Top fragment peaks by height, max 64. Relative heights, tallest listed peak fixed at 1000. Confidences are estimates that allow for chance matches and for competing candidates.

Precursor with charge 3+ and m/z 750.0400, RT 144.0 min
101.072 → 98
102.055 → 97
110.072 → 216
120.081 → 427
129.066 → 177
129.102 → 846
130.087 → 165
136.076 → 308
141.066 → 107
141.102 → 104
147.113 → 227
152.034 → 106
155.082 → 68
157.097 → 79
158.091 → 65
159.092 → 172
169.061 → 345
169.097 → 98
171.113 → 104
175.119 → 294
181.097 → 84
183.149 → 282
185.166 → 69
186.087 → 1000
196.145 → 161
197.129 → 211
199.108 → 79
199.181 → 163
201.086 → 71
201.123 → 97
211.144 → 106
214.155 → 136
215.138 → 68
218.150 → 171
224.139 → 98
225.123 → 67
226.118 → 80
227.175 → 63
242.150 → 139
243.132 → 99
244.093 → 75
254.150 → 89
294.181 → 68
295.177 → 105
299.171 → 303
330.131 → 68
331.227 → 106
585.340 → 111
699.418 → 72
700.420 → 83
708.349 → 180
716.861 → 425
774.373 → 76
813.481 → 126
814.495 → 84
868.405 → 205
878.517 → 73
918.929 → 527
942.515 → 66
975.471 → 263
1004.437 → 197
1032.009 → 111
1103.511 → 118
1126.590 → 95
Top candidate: GQLITGMDQALVGMC(cam)VNERR (0.90)
Theoretical neutral mass: 2247.0922 Da | Precursor error: +2.6 ppm | Explained intensity: 39% | Protein match: Peptidyl-prolyl cis-trans isomerase FKBP9 (FKBP9, O95302) | Protein's organism: Homo sapiens | Precursor neutral mass: 2247.098 Da | Order taken from the database: G1-Q2, G6-M7, Q9-R19
Assigned peaks: [(175.119, "y1"), (716.861, "y12^2+"), (774.373, "y13^2+"), (868.405, "y15^2+"), (918.929, "y16^2+"), (975.471, "y17^2+"), (1032.009, "y18^2+"), (186.087, "b2"), (299.171, "b3"), (1004.437, "y8-NH3"), (1103.511, "y9-NH3"), (708.349, "y12-NH3^2+"), (169.061, "b2-NH3"), (158.091, "a2"), (101.072, "imm(Q)"), (102.055, "imm(E)")]

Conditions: The sample material stems from Homo sapiens. Sample details: material: primary fibroblasts; treatment: interleukin 1-beta; extract: cytoplasmic fraction; method: Q Exactive, data-dependent, label-free. Peptides were produced with trypsin as the protease. Dissociation method: HCD.